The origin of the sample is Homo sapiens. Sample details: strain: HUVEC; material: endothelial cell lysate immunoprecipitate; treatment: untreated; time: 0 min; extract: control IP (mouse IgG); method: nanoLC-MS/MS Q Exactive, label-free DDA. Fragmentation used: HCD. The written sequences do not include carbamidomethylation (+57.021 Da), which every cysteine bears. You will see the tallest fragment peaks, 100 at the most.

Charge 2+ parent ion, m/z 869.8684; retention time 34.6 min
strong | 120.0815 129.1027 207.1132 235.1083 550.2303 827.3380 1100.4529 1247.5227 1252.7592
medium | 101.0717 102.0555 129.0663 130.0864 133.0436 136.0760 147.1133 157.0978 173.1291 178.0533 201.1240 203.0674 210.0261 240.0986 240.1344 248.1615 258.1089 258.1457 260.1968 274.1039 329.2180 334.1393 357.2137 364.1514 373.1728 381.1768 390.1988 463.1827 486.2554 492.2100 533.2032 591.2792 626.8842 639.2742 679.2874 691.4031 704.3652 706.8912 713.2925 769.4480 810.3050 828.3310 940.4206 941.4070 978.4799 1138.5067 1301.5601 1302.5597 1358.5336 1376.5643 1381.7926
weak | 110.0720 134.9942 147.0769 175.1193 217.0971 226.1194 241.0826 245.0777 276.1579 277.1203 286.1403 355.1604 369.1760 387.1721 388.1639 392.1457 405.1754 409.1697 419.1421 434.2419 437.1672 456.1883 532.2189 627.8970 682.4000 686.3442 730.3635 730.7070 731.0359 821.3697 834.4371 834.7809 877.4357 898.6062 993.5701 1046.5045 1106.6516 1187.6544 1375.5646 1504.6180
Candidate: SFEQFCINYCNEK (confidence 99%)
Modified residues: only the fixed ones
Monoisotopic mass: 1737.7127 Da
Mass error: +5.5 ppm
Intensity explained: 57%
Peaks accounted for: 101.0717 immonium Q; 102.0555 immonium E; 120.0815 immonium F; 129.1027 y1-H2O; 130.0864 y1-NH3; 133.0436 immonium C(cam); 136.0760 immonium Y; 147.1133 y1; 207.1132 a2; 217.0971 b2-H2O; 235.1083 b2; 240.0986 int. EQ-H2O; 258.1089 int. EQ; 258.1457 y2-H2O; 276.1579 y2; 277.1203 int. FE; 364.1514 b3; 373.1728 y3-NH3; 388.1639 int. CIN; 390.1988 y3; 405.1754 int. FEQ; 492.2100 b4; 532.2189 y4-H2O; 533.2032 y4-NH3; 550.2303 y4; 639.2742 b5; 679.2874 y10-H2O(2+); 713.2925 y5; 810.3050 y6-NH3; 827.3380 y6; 940.4206 y7; 1100.4529 y8; 1247.5227 y9; 1504.6180 y11